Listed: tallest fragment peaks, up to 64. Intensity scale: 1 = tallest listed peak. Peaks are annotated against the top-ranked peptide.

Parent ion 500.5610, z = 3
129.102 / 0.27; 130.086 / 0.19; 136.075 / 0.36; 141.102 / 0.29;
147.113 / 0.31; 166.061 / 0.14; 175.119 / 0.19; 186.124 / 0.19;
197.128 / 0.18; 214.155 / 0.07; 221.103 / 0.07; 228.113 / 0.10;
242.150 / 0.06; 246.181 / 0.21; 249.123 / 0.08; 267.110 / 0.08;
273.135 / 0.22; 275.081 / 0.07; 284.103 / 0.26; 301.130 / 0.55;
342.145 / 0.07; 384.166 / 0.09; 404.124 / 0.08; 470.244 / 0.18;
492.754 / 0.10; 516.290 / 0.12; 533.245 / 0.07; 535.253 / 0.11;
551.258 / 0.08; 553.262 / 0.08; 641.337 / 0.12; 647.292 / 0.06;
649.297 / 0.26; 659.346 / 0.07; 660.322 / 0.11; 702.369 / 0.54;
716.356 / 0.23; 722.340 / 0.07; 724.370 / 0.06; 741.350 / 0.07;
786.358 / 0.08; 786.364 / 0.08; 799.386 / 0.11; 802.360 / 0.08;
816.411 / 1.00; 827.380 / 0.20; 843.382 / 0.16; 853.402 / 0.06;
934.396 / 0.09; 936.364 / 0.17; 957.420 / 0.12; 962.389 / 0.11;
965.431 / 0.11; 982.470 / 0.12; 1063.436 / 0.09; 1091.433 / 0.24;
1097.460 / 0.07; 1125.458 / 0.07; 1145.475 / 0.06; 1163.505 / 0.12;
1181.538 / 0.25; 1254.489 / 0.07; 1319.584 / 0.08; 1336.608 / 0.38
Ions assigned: 129.102 [y_1-18], 130.086 [y_1-17], 136.075 [imm. Y], 147.113 [y_1], 246.181 [y_2], 273.135 [a_2], 301.130 [b_2], 404.124 [int. NC(+57.02)E], 535.253 [y_4], 649.297 [y_5], 786.358 [y_6], 843.382 [y_7], 957.420 [y_8], 965.431 [b_8], 1097.460 [a_9], 1125.458 [b_9], 1181.538 [y_10-18], 1254.489 [b_10], 1319.584 [y_11-17], 1336.608 [y_11]
Possible sequences:
  YHT(+27.99)INGHNC(+57.02)EVK [70%]
Neutral mass: 1498.661 Da

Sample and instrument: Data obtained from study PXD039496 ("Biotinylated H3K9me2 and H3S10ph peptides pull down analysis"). The specimen is from Mus musculus. Sample conditions: strain: EGFP-SSC cell line; material: spermatogonial stem cell lysate; treatment: H3K9me2 peptide bait; time: 48 h differentiation co-culture; extract: biotin-streptavidin peptide pull-down, on-bead digest. Digestion enzyme: trypsin. Instrument | Orbitrap Fusion Lumos. Fragments with a clear isotope pattern were recalculated as singly charged ions.